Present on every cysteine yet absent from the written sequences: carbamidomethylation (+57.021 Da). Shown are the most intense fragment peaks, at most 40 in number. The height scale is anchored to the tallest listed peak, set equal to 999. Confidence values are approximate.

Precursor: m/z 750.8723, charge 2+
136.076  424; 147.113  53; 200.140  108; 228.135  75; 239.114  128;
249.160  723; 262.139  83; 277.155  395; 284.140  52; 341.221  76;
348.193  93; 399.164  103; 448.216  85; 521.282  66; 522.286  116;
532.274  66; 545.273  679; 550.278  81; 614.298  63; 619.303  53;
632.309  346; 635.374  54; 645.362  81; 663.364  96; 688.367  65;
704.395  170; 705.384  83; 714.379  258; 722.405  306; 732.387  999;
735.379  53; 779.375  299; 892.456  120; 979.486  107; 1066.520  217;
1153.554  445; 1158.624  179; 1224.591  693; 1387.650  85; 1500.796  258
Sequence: LYASSSLFSPWDK
P(correct): 99%
PTMs: none | Formula: C71H101N15O21 | Monoisotopic mass: 1499.7296 Da | Mass error: +0.3 ppm | Matched intensity: 60% | Bonds covered: 12 of 12 | Observed mass: 1499.730 Da | Residues whose order the peaks leave open: none
Fragment matches: 136.08 -> imm. Y, 147.11 -> y1, 249.16 -> a2, 262.14 -> y2, 277.16 -> b2, 284.14 -> internal PW, 348.19 -> b3, 399.16 -> internal PWD, 448.22 -> y3, 545.27 -> y4, 614.30 -> y5-18, 632.31 -> y5, 779.38 -> y6, 892.46 -> y7, 979.49 -> y8, 1066.52 -> y9, 1153.55 -> y10, 1224.59 -> y11, 1387.65 -> y12

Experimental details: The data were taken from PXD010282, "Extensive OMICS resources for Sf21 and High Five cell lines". Organisms in this study: Spodoptera frugiperda and Trichoplusia ni. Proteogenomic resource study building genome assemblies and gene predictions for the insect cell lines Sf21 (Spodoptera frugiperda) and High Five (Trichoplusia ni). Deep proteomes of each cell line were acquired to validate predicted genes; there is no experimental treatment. Sample conditions: strain: High Five; material: cells; extract: tryptic peptides, high pH reversed-phase prefractionated; method: MaxQuant Andromeda peak list, HCD FTMS. The proteins had been digested by trypsin. Note that fragments of known charge are reported as if singly charged.